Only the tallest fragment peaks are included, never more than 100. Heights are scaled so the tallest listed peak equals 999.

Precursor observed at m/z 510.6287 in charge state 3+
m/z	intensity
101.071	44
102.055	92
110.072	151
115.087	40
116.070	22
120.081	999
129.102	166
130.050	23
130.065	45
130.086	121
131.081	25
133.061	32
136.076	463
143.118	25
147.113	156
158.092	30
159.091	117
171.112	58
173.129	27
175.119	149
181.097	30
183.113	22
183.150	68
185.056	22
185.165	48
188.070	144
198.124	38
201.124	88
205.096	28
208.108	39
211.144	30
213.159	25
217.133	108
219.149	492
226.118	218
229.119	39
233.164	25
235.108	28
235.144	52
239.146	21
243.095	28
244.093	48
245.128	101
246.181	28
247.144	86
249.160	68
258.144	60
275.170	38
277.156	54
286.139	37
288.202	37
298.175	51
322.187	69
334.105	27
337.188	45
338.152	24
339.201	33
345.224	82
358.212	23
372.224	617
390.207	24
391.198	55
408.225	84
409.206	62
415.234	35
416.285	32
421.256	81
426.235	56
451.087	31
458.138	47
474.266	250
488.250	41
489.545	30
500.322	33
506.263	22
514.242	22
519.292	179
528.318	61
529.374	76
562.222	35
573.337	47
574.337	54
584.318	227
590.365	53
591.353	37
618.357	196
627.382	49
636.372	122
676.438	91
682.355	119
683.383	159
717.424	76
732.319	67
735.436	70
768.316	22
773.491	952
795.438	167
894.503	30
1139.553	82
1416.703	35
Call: QPISPLVLYFPQK, 0.99
Modified residues: none
Matched intensity: 50%
Bonds covered: 10 of 12
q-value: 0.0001
Source protein: Carbonic anhydrase (ca6, A0A8M3ANQ1)
Location: 326-338
Taxon: Danio rerio
Precursor neutral mass: 1528.864 Da
What each peak is:
m/z 101.07: a1
m/z 120.08: immonium F
m/z 129.10: y1-H2O
m/z 130.09: y1-NH3
m/z 136.08: immonium Y
m/z 147.11: y1
m/z 173.13: internal IS-CO
m/z 183.11: internal IS-H2O
m/z 183.15: internal PI-CO
m/z 185.17: internal LV-CO
m/z 198.12: a2
m/z 201.12: internal IS
m/z 208.11: b2-H2O
m/z 211.14: internal PI
m/z 213.16: internal LV
m/z 217.13: internal FP-CO
m/z 226.12: b2
m/z 245.13: internal FP
m/z 249.16: internal LY-CO
m/z 258.14: y2-NH3
m/z 275.17: y2
m/z 277.16: internal LY
m/z 298.18: internal PIS
m/z 339.20: b3
m/z 372.22: y3
m/z 408.23: b4-H2O
m/z 409.21: b4-NH3
m/z 426.24: b4
m/z 506.26: b5-NH3
m/z 519.29: y4
m/z 618.36: b6-H2O
m/z 636.37: b6
m/z 682.36: y5
m/z 717.42: b7-H2O
m/z 735.44: b7
m/z 795.44: y6
m/z 894.50: y7

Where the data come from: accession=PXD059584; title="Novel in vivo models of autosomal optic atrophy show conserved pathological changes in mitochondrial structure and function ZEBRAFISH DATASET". The sample derives from Danio rerio. Sample details: material: larval heads. For digestion, trypsin was used. The instrument was Q Exactive. These are deconvoluted peaks, so an ion of higher charge, the precursor included, can appear at its 1+ m/z.